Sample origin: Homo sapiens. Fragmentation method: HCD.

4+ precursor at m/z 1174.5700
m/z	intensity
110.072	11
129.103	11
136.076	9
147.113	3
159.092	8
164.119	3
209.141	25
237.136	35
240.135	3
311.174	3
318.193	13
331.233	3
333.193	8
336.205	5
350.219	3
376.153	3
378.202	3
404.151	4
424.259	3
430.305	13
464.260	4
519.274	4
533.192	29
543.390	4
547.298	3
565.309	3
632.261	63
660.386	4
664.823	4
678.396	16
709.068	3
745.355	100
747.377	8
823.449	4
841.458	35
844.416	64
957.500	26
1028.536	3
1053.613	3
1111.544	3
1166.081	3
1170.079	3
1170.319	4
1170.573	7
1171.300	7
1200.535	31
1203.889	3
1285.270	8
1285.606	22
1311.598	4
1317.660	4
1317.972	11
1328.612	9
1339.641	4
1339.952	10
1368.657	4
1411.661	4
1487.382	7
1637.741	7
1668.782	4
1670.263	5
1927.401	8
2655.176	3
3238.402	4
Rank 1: HVVQTLYPFSSVTEEELNFEKGETMEVIEKPENDPEWWK picked at isotope +1
Certainty: fairly confident, 90%
PTMs: none; Calculated monoisotopic mass: 4693.2210 Da; Share of listed intensity explained: 40%; Observed mass: 4694.251 Da (M+1 peak); Order taken from the database: H1-V2, P8-F9, S10-V12, T13-E29, P31-E36
Peak assignments:
110.072	11	imm H
129.103	11	y1-18
136.076	9	imm Y
147.113	3	y1
159.092	8	imm W
164.119	3	unknown
209.141	25	a2
237.136	35	b2
240.135	3	unknown
311.174	3	unknown
318.193	13	b3-18
331.233	3	unknown
333.193	8	y2
336.205	5	b3
350.219	3	unknown
376.153	3	unknown
378.202	3	int TLY
404.151	4	unknown
424.259	3	unknown
430.305	13	unknown
464.260	4	b4
519.274	4	y3
533.192	29	unknown
543.390	4	unknown
547.298	3	b5-18
565.309	3	b5
632.261	63	unknown
660.386	4	b6-18
664.823	4	y10^2
678.396	16	b6
709.068	3	unknown
745.355	100	unknown
747.377	8	unknown
823.449	4	b7-18
841.458	35	b7
844.416	64	unknown
957.500	26	unknown
1028.536	3	unknown
1053.613	3	unknown
1111.544	3	unknown
1166.081	3	unknown
1170.079	3	unknown
1170.319	4	unknown
1170.573	7	unknown
1171.300	7	unknown
1200.535	31	y9
1203.889	3	y30^3
1285.270	8	y32^3
1285.606	22	y32^3 iso1
1311.598	4	y10-17
1317.660	4	unknown
1317.972	11	unknown
1328.612	9	unknown
1339.641	4	y33^3
1339.952	10	unknown
1368.657	4	unknown
1411.661	4	unknown
1487.382	7	unknown
1637.741	7	unknown
1668.782	4	y27^2
1670.263	5	unknown
1927.401	8	y32^2
2655.176	3	unknown
3238.402	4	unknown